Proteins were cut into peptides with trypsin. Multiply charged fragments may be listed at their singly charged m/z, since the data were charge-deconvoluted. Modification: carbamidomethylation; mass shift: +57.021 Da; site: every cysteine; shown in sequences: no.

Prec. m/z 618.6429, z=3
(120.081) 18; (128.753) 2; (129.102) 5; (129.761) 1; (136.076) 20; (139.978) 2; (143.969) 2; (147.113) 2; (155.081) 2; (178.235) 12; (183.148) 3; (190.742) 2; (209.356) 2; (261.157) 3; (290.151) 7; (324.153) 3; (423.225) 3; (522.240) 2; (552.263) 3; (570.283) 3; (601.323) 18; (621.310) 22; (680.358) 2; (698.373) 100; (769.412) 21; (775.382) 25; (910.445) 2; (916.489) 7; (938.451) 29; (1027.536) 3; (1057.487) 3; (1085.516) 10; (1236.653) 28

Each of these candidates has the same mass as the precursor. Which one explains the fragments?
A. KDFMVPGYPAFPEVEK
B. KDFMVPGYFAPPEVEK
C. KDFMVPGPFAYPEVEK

Best fit: B

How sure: 99%
Ions assigned: 120.081 (immonium F) | 129.102 (y1-H2O) | 136.076 (immonium Y) | 147.113 (y1) | 155.081 (int(PG)) | 423.225 (int(PPEV)) | 522.240 (b4) | 601.323 (y5) | 621.310 (b5) | 680.358 (y6-H2O) | 698.373 (y6) | 769.412 (y7) | 775.382 (b7) | 916.489 (y8) | 938.451 (b8) | 1085.516 (b9)